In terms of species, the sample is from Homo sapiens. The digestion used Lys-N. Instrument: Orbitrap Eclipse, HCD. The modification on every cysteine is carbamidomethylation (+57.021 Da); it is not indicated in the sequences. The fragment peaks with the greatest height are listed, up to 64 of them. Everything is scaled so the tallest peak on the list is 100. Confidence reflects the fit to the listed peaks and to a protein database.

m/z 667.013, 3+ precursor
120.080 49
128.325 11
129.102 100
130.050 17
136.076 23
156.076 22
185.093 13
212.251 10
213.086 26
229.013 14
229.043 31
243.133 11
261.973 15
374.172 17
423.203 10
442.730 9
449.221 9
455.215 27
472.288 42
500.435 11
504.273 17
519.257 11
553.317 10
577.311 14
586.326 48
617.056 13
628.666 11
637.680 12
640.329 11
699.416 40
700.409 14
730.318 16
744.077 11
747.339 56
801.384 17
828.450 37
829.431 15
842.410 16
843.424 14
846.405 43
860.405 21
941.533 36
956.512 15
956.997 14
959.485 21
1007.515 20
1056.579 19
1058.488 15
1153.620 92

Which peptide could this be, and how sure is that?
{"KENFNNVPDLELNPIRS": "99%"}

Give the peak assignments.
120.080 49 immonium F
128.325 11 n/a
129.102 100 n/a
130.050 17 n/a
136.076 23 n/a
156.076 22 n/a
185.093 13 int(PD-CO)
212.251 10 n/a
213.086 26 int(PD)
229.013 14 n/a
229.043 31 n/a
243.133 11 int(LE)
261.973 15 n/a
374.172 17 b6++
423.203 10 n/a
442.730 9 n/a
449.221 9 n/a
455.215 27 int(PDLE)
472.288 42 y4
500.435 11 n/a
504.273 17 n/a
519.257 11 b4
553.317 10 n/a
577.311 14 y10++
586.326 48 y5
617.056 13 n/a
628.666 11 n/a
637.680 12 n/a
640.329 11 n/a
699.416 40 y6
700.409 14 n/a
730.318 16 b6-NH3
744.077 11 n/a
747.339 56 b6
801.384 17 n/a
828.450 37 y7
829.431 15 n/a
842.410 16 n/a
843.424 14 n/a
846.405 43 b7
860.405 21 n/a
941.533 36 y8
956.512 15 n/a
956.997 14 n/a
959.485 21 n/a
1007.515 20 n/a
1056.579 19 y9
1058.488 15 b9
1153.620 92 y10

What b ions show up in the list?
b4, b6, b7 and b9.

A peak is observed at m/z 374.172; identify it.
The peak at m/z 374.172 comes from b6++, that is, the first 6 residues (KENFNN), charge 2+.